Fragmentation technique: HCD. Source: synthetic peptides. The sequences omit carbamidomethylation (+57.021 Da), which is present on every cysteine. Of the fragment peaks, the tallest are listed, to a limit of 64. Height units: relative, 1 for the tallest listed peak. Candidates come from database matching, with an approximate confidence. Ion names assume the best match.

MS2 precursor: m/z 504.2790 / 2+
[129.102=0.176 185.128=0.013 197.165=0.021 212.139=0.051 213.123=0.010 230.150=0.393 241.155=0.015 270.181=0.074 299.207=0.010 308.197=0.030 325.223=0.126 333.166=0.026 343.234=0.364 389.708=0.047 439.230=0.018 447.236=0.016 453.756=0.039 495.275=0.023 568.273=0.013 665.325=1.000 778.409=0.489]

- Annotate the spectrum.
  y5 (665.325); y6 (778.409); b2 (230.150); b3 (343.234); b3-H2O (325.223); b2-H2O (212.139); y6++ (389.708); y7++ (453.756); y5++ (333.166); parent-H2O++ (495.275); y3 (439.230); y4 (568.273); b2-NH3 (213.123)

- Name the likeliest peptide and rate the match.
  TKLPEYTR
Assignment confidence: 99%

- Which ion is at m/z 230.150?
  For m/z 230.150, the assignment is b2: the first 2 residues (TK), charge 1+.

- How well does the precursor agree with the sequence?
  The deviation from the calculated m/z of 504.2796 is -1.3 ppm.